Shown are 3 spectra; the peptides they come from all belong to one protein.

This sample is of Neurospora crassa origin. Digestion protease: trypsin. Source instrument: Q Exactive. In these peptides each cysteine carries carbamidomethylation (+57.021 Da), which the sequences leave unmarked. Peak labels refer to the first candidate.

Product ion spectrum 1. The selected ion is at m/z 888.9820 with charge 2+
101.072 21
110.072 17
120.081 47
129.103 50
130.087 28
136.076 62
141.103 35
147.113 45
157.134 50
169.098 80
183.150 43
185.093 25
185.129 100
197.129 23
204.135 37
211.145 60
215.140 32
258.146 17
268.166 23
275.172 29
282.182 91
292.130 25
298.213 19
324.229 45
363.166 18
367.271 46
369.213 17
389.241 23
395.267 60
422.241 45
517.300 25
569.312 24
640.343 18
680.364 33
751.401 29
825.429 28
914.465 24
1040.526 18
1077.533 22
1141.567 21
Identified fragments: 147.113 (y1 +K), 204.135 (y2 +G), 275.172 (y3 +A), 422.241 (y4 +F), 569.312 (y5 +F), 640.343 (y6 +A), 825.429 (y9 +GGA), 1040.526 (y11 +SQ), 1141.567 (y12 +T), 169.098 (b2 +AP), 282.182 (b3 +I), 395.267 (b4 +I), 129.103 (y1-H2O), 130.087 (y1-NH3), 258.146 (y3-NH3), 141.103 (a2), 367.271 (a4), 183.150 (internal PI-CO), 211.145 (internal PI), 324.229 (internal PII), 101.072 (immonium Q), 120.081 (immonium F)
Likeliest peptide: APIILQTSQGGAAFFAGK (very strong)

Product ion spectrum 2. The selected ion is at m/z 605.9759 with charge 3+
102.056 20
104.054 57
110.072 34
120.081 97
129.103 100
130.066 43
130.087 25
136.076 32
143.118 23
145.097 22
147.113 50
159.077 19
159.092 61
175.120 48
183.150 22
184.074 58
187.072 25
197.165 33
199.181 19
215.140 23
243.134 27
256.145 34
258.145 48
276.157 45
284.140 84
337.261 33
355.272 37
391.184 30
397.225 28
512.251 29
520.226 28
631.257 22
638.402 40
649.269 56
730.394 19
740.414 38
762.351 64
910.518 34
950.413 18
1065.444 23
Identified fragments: 147.113 (y1 +K), 276.157 (y2 +E), 391.184 (y3 +D), 520.226 (y4 +E), 649.269 (y5 +E), 762.351 (y6 +L), 950.413 (y8 +GM), 1065.444 (y9 +D), 355.272 (b3 +KLL), 638.402 (b5 +PW), 129.103 (y1-H2O), 130.087 (y1-NH3), 258.145 (y2-H2O), 130.066 (y2-NH3++), 631.257 (y5-H2O), 337.261 (b3-H2O), 215.140 (internal LE-CO), 243.134 (internal LE), 256.145 (internal PW-CO), 284.140 (internal PW), 397.225 (internal LPW), 512.251 (internal PWLD), 102.056 (immonium E), 104.054 (immonium M), 159.092 (immonium W)
Likeliest peptide: KLLPWLDGMLEEDEK (very strong)

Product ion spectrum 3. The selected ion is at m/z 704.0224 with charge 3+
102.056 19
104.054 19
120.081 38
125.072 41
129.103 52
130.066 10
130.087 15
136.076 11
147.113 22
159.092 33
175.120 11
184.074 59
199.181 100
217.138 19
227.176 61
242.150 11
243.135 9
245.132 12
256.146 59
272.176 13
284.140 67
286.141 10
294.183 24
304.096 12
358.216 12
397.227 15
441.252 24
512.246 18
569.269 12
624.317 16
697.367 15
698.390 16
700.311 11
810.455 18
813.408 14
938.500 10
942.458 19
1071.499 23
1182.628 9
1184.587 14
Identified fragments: 147.113 (y1 +K), 294.183 (y2 +F), 441.252 (y3 +F), 698.390 (y5 +EK), 813.408 (y6 +D), 942.458 (y7 +E), 1071.499 (y8 +E), 1184.587 (y9 +L), 227.176 (b2 +LL), 129.103 (y1-H2O), 130.087 (y1-NH3), 199.181 (a2), 217.138 (internal ML-CO), 243.135 (internal LE), 245.132 (internal ML), 256.146 (internal PW-CO), 284.140 (internal PW), 286.141 (internal LDG), 304.096 (internal DGM), 397.227 (internal LPW), 569.269 (internal PWLDG), 700.311 (internal PWLDGM), 102.056 (immonium E), 104.054 (immonium M), 120.081 (immonium F), 159.092 (immonium W)
Likeliest peptide: LLPWLDGMLEEDEKFFK (very strong)

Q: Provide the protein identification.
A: Fructose-bisphosphate aldolase (fba, P53444).

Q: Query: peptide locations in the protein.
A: APIILQTSQGGAAFFAGK (56-73), KLLPWLDGMLEEDEK (117-131), LLPWLDGMLEEDEKFFK (118-134).

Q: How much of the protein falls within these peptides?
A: Sequence coverage: 36/362 residues, 10%.